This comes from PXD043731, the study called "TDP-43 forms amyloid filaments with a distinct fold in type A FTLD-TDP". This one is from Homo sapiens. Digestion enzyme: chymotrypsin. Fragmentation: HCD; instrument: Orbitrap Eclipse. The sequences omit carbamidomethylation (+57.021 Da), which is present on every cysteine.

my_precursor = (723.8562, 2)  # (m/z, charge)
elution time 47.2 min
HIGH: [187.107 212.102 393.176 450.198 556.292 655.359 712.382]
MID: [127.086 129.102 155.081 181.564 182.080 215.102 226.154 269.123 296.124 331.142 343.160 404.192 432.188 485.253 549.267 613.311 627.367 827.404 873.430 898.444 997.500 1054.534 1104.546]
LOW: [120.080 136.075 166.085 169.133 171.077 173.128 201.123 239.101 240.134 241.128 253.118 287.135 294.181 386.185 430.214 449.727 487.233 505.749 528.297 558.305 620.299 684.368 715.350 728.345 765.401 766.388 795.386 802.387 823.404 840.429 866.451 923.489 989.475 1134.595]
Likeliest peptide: DVQPKCVAVGPGGY (0.99)
Modified residues: only the fixed ones | Molecular formula: C63H99N17O20S | Bonds covered: 10 of 13 | Protein match: WD repeat-containing protein 1 (WDR1, O75083) | Precursor neutral mass: 1445.698 Da
Interpreted peaks: 136.075 (immonium Y); 182.080 (y1+); 187.107 (a2+); 212.102 (int. GPG); 215.102 (b2+); 239.101 (y2+); 269.123 (int. GPGG); 296.124 (y3+); 331.142 (int. CVA); 343.160 (b3+); 386.185 (int. PKC); 393.176 (y4+); 430.214 (int. CVAV); 449.727 (b8++); 450.198 (y5+); 485.253 (int. PKCV); 549.267 (y6+); 556.292 (int. PKCVA); 620.299 (y7+); 655.359 (int. PKCVAV); 715.350 (precursor-NH3++); 728.345 (b6+); 827.404 (b7+); 898.444 (b8+); 997.500 (b9+); 1054.534 (b10+); 1104.546 (y11+)